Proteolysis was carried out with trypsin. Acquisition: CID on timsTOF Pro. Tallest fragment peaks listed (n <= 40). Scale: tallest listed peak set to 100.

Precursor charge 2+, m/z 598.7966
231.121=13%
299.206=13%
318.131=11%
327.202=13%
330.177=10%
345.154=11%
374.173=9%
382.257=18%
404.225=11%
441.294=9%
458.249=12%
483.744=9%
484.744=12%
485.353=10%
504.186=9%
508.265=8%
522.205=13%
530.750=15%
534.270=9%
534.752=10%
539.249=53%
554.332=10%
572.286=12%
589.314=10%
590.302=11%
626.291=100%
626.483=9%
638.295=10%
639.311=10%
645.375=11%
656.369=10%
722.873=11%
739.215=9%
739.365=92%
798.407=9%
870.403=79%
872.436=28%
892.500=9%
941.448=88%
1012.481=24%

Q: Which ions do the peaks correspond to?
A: 318.13 = y2-NH3 | 327.20 = b4 | 458.25 = b5 | 539.25 = y4 | 590.30 = precursor-NH3(2+) | 626.29 = y5 | 739.37 = y6 | 870.40 = y7 | 941.45 = y8 | 1012.48 = y9

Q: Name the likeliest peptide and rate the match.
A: ALAAMISGFC(cam)R
P(correct): 99%

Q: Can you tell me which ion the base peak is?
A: mz=626.291; ion=y5; description=the last 5 residues (SGFCR), charge 1+

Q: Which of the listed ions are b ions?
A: b4 and b5.